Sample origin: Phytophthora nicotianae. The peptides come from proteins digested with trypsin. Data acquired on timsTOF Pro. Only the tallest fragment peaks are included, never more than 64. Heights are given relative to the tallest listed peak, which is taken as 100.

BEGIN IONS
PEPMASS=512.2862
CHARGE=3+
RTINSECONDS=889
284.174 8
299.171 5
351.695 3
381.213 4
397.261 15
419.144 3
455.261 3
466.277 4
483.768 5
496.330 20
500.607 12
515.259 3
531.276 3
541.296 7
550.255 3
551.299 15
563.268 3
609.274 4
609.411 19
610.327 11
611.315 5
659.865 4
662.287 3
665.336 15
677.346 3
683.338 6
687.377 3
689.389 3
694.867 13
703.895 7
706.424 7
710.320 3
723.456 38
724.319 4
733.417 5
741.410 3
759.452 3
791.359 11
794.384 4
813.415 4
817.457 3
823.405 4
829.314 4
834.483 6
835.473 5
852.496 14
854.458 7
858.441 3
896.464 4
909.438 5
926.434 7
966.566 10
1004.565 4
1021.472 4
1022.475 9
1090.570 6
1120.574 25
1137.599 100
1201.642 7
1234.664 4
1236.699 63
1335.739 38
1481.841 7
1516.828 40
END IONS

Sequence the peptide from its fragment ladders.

Precursor: m/z 512.2862; charge: 3+; neutral mass: 1533.837 Da.

y series (read from the C-terminus; start 19.018, water plus a proton):
y2 284.174: +265.156 = a gap that may be H + K (this step gives no order)
y3 397.261: +113.087 = L/I
y4 496.330: +99.069 = V
y5 609.411: +113.081 = L/I
y6 723.456: +114.045 = N
y7 852.496: +129.040 = E
y? 1137.599: +285.103 = an unassigned stretch
y? 1335.739: +198.140 = tentatively V + V
Final y -> MH+: 199.11 = a gap that may be A + Q (this step gives no order)

The b ladder begins at 1.007 (a proton) and is read from the N-terminus:
b? 299.171: +298.164 = an unassigned stretch
b? 455.261: +156.090 = a gap that may be R, or G + V (this step gives no order)
b? 683.338: +228.077 = a gap that may be M + P, or N + N (this step gives no order)
b? 926.434: +243.096 = a gap that may be D + Q, or E + N, or G + W (this step gives no order)

From b 299.171, y 1335.739 and the neutral mass: 99.06 = V
From b 299.171, y 1137.599 and the neutral mass: 99.08 = V
From b 455.261, y 1137.599 and the neutral mass: 57.01 = G

That gives <199.11>VVG<228.077>ENLVL<265.156>; these steps do not settle the rest. Mass does not tell L from I, so L stands for either.

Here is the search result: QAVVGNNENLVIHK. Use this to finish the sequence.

199.11 Da is QA, whose residues add up to 199.096.
228.077 Da is NN, whose residues add up to 228.086.
265.156 Da is HK, whose residues add up to 265.154.
The whole peptide comes to 1533.826 Da, against 1533.837 measured.

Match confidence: almost certain
Fragment annotation: y2 +HK = 284.174 | y3 +I = 397.261 | y4 +V = 496.330 | y5 +L = 609.411 | y6 +N = 723.456 | y7 +E = 852.496 | y8^2 +N = 483.768 | y10 +GN = 1137.599 | y12 +VV = 1335.739 | y13^2 +A = 703.895 | b3 +QAV = 299.171 | b5 +VG = 455.261 | b7 +NN = 683.338 | b9 +EN = 926.434 | b13^2 = 694.867 | y6-17 = 706.424 | y7-18 = 834.483 | y7-17 = 835.473 | y11-17^2 = 610.327 | y12-17^2 = 659.865 | b4-17 = 381.213 | b6-18 = 551.299 | b7-18 = 665.336 | b8-18 = 794.384 | b10-17 = 1022.475 | b11-18 = 1120.574 | b12-17 = 1234.664